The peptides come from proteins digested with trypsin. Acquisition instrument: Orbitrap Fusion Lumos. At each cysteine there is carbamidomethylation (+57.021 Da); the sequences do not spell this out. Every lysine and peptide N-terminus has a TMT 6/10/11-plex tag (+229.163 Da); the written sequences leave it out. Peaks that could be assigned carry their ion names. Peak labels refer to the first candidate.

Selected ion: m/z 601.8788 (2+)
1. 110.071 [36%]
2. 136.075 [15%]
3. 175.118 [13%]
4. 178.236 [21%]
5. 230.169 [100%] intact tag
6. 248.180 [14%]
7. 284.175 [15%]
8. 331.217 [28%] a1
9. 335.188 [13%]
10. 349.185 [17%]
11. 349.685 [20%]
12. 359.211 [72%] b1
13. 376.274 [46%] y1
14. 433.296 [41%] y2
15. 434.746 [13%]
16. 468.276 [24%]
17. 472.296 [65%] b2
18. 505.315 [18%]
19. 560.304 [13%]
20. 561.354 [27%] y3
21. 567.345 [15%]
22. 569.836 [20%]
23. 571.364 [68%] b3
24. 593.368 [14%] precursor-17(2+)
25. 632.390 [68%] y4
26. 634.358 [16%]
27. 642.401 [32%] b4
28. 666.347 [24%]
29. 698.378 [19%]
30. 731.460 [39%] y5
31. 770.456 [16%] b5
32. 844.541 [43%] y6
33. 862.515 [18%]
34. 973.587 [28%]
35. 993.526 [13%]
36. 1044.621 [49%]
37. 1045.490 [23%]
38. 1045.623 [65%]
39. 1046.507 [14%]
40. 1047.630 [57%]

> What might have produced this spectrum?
{"ELVAQGK": "98%"}

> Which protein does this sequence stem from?
Talin 1 (TLN1, A0ABI7X3Y4), residues 2386 to 2392; the same sequence is also encoded elsewhere (other genes: 2).

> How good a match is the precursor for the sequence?
A theoretical m/z of 601.8791 puts the error at -0.5 ppm.